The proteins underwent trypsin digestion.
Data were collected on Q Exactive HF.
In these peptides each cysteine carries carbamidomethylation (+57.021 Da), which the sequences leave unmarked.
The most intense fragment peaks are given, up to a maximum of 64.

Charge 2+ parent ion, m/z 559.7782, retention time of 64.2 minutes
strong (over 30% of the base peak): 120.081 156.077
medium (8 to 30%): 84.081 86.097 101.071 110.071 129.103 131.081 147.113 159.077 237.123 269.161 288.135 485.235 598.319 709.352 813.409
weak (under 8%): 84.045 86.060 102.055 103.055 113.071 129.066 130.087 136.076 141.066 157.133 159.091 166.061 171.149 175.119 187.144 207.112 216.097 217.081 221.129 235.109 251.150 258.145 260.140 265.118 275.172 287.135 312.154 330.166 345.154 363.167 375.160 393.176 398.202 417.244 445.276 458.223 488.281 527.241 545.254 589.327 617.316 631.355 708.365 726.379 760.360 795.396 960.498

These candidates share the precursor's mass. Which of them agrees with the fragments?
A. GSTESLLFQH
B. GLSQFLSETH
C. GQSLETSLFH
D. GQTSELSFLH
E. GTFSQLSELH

E, i.e. GTFSQLSELH.

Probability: 99%
Explained peaks:
84.045,imm E-H2O
86.097,imm L/I
101.071,imm Q
102.055,imm E
110.071,imm H
120.081,imm F
131.081,a2
141.066,b2-H2O
156.077,y1
159.077,b2
207.112,internal FS-CO
216.097,internal SQ
217.081,internal SE
235.109,internal FS
251.150,y2-H2O
269.161,y2
288.135,b3-H2O
312.154,internal LSE-H2O
330.166,internal LSE
345.154,internal FSQ-H2O
363.167,internal FSQ
393.176,b4
398.202,y3
458.223,internal QLSE
485.235,y4
598.319,y5
708.365,y6-H2O
709.352,y6-NH3
726.379,y6
795.396,y7-H2O
813.409,y7